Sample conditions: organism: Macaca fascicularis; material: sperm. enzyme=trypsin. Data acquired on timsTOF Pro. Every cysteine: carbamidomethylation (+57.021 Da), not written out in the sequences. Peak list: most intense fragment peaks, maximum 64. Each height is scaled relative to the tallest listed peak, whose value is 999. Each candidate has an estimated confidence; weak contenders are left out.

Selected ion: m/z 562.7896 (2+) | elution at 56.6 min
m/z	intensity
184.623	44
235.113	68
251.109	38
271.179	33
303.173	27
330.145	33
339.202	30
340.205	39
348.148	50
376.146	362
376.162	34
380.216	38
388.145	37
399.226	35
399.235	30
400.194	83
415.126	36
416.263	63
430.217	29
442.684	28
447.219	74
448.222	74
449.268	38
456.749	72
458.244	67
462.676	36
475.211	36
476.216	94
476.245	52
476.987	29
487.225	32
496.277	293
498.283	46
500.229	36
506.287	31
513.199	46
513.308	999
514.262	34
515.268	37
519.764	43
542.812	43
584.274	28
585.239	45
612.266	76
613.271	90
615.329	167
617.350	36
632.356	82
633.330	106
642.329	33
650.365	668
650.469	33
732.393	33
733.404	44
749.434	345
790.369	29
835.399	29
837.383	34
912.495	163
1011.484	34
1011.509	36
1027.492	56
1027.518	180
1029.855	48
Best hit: PDYVHPQLR
Confidence: confident, 99%
Runners-up: none close
Monoisotopic mass: 1123.5774 Da
Precursor mass error: -11.4 ppm
Backbone bonds with an ion: 7 of 8
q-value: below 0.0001
Precursor neutral mass: 1123.565 Da
Marked peaks:
513.308,y(4)
650.365,y(5)
376.146,b(3)
749.434,y(6)
496.277,y(4)-NH3
1027.518,y(8)
912.495,y(7)
633.330,y(5)-NH3
400.194,int(YVH)
612.266,b(5)
447.219,a(4)
456.749,y(7)++
416.263,y(3)
348.148,a(3)
475.211,b(4)
514.262,y(8)++
837.383,b(7)
399.235,y(3)-NH3
584.274,a(5)